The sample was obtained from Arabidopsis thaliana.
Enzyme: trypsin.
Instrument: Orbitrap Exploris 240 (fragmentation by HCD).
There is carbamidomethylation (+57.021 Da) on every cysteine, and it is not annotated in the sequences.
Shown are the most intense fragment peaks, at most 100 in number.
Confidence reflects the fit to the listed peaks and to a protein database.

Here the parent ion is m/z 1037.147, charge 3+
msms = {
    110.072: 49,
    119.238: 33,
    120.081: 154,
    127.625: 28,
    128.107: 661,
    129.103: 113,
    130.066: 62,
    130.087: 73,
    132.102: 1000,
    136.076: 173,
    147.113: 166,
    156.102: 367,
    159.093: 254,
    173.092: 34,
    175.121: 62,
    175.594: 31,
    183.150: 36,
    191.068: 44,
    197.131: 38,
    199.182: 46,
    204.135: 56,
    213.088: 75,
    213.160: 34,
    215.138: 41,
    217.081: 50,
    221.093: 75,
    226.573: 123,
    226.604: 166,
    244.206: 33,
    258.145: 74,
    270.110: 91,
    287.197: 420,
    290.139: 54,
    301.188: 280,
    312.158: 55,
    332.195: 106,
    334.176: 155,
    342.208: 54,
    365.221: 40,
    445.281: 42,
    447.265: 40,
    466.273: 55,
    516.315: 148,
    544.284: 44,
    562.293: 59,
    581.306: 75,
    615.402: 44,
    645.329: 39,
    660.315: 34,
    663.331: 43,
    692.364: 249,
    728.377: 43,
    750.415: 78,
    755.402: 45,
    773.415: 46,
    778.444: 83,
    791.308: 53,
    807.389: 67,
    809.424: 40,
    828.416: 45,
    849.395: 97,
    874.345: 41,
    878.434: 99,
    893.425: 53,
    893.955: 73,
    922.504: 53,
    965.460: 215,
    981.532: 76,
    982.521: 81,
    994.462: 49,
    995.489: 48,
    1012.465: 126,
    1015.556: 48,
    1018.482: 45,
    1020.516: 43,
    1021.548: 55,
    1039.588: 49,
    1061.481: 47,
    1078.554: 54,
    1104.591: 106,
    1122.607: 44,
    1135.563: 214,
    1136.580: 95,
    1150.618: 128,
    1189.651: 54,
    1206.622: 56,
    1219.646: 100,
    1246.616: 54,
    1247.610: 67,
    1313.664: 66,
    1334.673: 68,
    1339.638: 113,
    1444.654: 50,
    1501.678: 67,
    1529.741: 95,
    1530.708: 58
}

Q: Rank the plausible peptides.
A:
  TPSYLTGEYPGDYGWDTAGLSADPETFAK, probability 99%

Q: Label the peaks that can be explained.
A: {"147.11": "y1", "365.22": "y3", "466.27": "y4", "692.36": "y6", "807.39": "y7", "878.43": "y8", "965.46": "y9", "1078.55": "y10", "1135.56": "y11", "1206.62": "y12", "562.29": "b5", "663.33": "b6", "849.40": "b8", "1012.47": "b9", "1444.65": "b13", "129.10": "y1-H2O", "130.09": "y1-NH3", "544.28": "b5-H2O", "645.33": "b6-H2O", "994.46": "b9-H2O", "258.15": "a3", "270.11": "internal PGD", "120.08": "imm. F", "136.08": "imm. Y", "159.09": "imm. W"}

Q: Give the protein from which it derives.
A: Chlorophyll a-b binding protein 2.4, chloroplastic (LHCB2.4, Q9XF87), residues 66 to 94; it is shared, with other genes numbering 7.

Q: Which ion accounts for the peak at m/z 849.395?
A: m/z 849.395 is identified as b8, representing the first 8 residues (TPSYLTGE), charge 1+.